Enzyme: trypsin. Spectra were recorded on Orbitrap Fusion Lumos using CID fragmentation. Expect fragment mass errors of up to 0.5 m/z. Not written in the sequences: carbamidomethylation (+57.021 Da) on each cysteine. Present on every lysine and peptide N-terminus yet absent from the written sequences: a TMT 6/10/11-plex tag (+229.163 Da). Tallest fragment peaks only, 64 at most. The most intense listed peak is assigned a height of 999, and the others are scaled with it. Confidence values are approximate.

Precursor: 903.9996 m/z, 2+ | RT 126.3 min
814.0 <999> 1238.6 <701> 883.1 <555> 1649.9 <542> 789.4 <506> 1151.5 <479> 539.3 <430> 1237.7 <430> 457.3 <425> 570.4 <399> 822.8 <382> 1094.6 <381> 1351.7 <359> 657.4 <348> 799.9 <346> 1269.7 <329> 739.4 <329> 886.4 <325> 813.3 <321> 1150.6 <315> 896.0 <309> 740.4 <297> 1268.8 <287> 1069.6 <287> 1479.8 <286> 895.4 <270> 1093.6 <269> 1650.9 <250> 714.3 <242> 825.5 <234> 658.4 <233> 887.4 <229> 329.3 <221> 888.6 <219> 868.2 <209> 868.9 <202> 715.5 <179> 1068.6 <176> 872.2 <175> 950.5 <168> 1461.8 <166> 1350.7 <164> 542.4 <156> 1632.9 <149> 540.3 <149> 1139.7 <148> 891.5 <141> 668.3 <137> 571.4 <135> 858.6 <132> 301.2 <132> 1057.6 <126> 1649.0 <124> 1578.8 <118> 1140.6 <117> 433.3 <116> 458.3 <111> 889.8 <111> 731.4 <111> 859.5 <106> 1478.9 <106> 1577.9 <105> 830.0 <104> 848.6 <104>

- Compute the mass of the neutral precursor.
  By the relation M = (m/z − 1.00728) × 2, M is 1805.985 Da.

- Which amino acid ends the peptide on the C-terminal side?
  Y, that is, tyrosine.

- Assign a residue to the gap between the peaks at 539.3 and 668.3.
  The difference is 129.0, which corresponds to glutamate (E), residue mass 129.0.

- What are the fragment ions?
  301.2 [a1], 329.3 [b1], 457.3 [b2], 458.3 [b2 M+1], 539.3 [y2], 540.3 [y2 M+1], 542.4 [a3], 570.4 [b3], 571.4 [b3 M+1], 657.4 [b4], 668.3 [y3], 714.3 [b5], 739.4 [y4], 1068.6 [b8], 1093.6 [y7], 1139.7 [b9], 1140.6 [b9 M+1], 1150.6 [y8], 1237.7 [y9], 1268.8 [b10], 1350.7 [y10], 1461.8 [y11-NH3], 1478.9 [y11]

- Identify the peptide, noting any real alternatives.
  VQLSGPQEAEKY
Reliability: 0.99
Alternatives: -

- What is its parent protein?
  COP9 signalosome complex subunit 3 (Cops3, Q68FW9), residues 326 to 337.

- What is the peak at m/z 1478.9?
  The peak at m/z 1478.9 is the ion y11, which here means the last 11 residues (QLSGPQEAEKY), charge 1+.

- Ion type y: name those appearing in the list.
  y2, y3, y4, y7, y8, y9, y10 and y11.